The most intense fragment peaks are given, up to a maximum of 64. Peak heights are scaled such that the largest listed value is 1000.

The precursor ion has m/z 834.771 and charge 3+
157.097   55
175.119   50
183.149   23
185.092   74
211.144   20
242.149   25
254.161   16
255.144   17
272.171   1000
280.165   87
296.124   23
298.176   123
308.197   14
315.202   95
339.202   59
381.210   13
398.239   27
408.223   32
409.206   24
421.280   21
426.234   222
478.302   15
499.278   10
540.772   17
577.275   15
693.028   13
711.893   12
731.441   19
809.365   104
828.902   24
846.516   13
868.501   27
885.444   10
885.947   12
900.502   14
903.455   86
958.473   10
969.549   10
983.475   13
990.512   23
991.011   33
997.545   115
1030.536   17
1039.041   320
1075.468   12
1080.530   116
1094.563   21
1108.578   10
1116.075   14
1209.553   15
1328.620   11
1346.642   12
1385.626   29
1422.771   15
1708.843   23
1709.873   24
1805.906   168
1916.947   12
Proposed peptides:
#1 SPLQPPLLGPGVHEPPEEAAVDPR	99%
Mods: none; Formula: C112H176N30O35; Intensity explained: 75%; Bonds covered: 11 of 23; From protein: Sialidase-4 (NEU4, Q8WWR8); Species: Homo sapiens; Residues the ladder does not order: S1-P2, P6-L7, G9-V12, H13-E14, P16-D22
Peak identities: y1 = 175.119, y2 = 272.171, y9 = 983.475, y10 = 1080.530, y10++ = 540.772, y12 = 1346.642, y16++ = 828.902, y17++ = 885.444, y19++ = 990.512, y20++ = 1039.041, b2 = 185.092, b3 = 298.176, b4 = 426.234, b8 = 846.516, b14 = 1422.771, b14++ = 711.893, b22++ = 1116.075, y2-H2O = 254.161, y2-NH3 = 255.144, y12-H2O = 1328.620, y21-NH3++ = 1094.563, b3-H2O = 280.165, b4-H2O = 408.223, b4-NH3 = 409.206, a2 = 157.097, a4 = 398.239, internal-PL-CO = 183.149, internal-PL = 211.144, internal-LQ = 242.149, internal-PPL = 308.197, internal-PLQ = 339.202, internal-PPLL = 421.280, internal-PPLLG = 478.302, y17++ isotope = 885.947, y19++ isotope = 991.011

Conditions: Sample: Homo sapiens. Spectra were acquired by HCD fragmentation.